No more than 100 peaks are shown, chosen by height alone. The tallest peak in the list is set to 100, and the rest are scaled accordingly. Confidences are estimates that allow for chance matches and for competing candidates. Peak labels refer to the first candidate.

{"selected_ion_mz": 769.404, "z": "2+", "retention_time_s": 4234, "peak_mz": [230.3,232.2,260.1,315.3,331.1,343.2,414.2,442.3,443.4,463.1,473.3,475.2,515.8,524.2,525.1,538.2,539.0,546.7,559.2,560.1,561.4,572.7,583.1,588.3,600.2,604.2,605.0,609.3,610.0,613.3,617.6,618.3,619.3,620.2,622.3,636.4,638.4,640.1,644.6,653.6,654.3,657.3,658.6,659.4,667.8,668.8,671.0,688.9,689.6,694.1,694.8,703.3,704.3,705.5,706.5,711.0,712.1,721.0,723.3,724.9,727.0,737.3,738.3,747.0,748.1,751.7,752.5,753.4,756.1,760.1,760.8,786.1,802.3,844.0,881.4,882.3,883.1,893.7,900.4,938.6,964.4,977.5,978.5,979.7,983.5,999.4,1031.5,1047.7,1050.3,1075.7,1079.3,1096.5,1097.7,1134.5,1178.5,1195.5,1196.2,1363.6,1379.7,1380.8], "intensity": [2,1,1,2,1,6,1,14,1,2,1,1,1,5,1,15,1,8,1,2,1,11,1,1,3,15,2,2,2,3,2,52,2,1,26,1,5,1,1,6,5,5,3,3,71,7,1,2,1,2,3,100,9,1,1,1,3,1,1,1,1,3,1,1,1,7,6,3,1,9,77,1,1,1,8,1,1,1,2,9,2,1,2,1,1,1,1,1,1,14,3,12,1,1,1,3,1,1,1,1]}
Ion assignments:
* 463.1 = y4
* 600.2 = y5
* 657.3 = y6
* 1096.5 = y10
* 1195.5 = y11
* 343.2 = b1
* 442.3 = b2
* 638.4 = b4
* 881.4 = b6
* 938.6 = b7
* 1075.7 = b8
* 538.2 = b8++
* 618.3 = b9++
* 667.8 = b10++
* 703.3 = b11++
* 1079.3 = y10-NH3
* 760.8 = precursor-H2O++
* 443.4 = b2 M+1
* 1097.7 = y10 M+1
Leading candidate: (tmt)-IVPVNEGHC(cam)VAN, 99%
Elemental formula: C63[13C]4H109N18[15N]O20S; Explained intensity: 66%; Cleavages seen: 9 of 11; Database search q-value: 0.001; Source protein: Actin (PAPYR_2869, A0ABQ8UP96); Protein positions: 150-161; Peptide ends: one end was not made by the enzyme; Stretches of unproven order: P3-V4, N5-E6

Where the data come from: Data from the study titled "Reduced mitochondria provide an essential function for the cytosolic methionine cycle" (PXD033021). Sampled organism(s): Paratrimastix pyriformis. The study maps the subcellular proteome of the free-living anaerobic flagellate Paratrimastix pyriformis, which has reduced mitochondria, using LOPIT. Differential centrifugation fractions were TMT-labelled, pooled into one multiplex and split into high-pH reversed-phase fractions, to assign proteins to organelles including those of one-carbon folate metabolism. Enzyme: trypsin. Data were collected with CID fragmentation on Orbitrap Fusion. Expect fragment mass errors of up to 0.5 m/z.